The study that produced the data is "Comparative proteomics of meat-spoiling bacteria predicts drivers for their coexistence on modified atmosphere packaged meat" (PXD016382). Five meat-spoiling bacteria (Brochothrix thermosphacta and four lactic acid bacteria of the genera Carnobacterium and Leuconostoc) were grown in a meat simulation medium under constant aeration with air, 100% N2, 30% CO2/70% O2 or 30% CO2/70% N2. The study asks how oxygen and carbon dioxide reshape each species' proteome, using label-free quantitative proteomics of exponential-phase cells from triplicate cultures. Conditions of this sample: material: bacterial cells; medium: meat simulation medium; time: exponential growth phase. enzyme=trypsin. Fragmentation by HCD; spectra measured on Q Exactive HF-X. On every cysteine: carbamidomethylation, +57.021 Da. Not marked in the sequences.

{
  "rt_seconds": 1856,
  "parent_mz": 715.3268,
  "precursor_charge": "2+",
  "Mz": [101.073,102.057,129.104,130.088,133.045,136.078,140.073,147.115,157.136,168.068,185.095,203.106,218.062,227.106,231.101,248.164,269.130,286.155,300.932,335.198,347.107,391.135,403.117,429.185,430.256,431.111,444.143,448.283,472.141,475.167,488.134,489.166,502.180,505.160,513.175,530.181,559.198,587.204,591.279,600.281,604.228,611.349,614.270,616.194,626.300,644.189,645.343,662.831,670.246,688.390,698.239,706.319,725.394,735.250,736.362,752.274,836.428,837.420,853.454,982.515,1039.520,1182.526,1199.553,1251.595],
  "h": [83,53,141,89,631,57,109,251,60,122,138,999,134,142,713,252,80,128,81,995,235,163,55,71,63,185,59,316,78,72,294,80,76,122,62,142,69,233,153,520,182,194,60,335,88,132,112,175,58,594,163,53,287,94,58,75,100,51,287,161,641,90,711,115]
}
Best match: TECGEQNYISTK (almost certain, 99%)
PTMs: only the fixed ones | Formula: C58H92N16O24S | Cleavages seen: 9 of 11 | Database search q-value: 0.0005 | Protein's organism: Brochothrix thermosphacta | Precursor neutral mass: 1428.639 Da | Residues whose order the peaks leave open: T1-E2, G4-E5
Fragment assignments: 147.12: y1 +K, 248.16: y2 +T, 335.20: y3 +S, 448.28: y4 +I, 611.35: y5 +Y, 725.39: y6 +N, 853.45: y7 +Q, 1039.52: y9 +GE, 1199.55: y10 +C, 600.28: y10++, 231.10: b2 +TE, 391.14: b3 +C, 129.10: y1-H2O, 130.09: y1-NH3, 836.43: y7-NH3, 1182.53: y10-NH3, 591.28: y10-H2O++, 203.11: a2, 706.32: precursor-H2O++, 218.06: internal-CG, 347.11: internal-ECG, 475.17: internal-CGEQ, 101.07: imm(Q), 102.06: imm(E), 133.05: imm(C(cam)), 136.08: imm(Y)